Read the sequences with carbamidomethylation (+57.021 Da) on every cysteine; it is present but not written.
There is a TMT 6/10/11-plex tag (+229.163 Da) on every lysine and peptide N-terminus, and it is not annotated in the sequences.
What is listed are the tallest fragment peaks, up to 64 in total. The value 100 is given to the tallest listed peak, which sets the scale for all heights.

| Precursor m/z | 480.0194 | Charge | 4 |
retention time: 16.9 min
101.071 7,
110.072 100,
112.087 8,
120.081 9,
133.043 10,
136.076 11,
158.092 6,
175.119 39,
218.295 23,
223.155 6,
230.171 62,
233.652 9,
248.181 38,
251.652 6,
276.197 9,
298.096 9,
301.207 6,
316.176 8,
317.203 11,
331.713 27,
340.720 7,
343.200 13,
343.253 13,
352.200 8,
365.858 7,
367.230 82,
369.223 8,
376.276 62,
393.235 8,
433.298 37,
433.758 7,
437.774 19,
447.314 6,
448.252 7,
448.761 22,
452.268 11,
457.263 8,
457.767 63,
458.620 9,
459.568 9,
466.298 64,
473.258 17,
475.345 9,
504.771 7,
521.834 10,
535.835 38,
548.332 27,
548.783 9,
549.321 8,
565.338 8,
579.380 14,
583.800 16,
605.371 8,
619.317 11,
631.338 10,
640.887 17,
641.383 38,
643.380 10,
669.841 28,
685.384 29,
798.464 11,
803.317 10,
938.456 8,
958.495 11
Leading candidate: HVLTAAHCIHDGK (0.99)
Elemental formula: C78[13C]8H139N23[15N]2O22S
Calculated mass: 1916.0456 Da
Precursor error: +1.5 ppm
Cleavages seen: 12 of 12
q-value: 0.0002
Protein's organism: Rattus norvegicus
Measured neutral mass: 1916.048 Da
Assignments:
110.07 → imm(H)
133.04 → imm(C(cam))
230.17 → whole tag
233.65 → b2^2
298.10 → int(HC)
331.71 → b4-18^2
340.72 → b4^2
343.20 → y4^2
365.86 → y7^3
367.23 → b1
376.28 → y1
433.30 → y2
466.30 → b2
548.33 → y3
579.38 → b3
583.80 → y8^2
619.32 → y9^2
669.84 → y10^2
685.38 → y4
798.46 → y5
958.50 → y6

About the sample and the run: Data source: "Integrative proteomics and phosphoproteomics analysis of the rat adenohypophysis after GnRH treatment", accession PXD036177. Species of origin: Rattus norvegicus. Digestion protease: trypsin. Fragmentation was carried out by HCD, with Q Exactive HF as the instrument.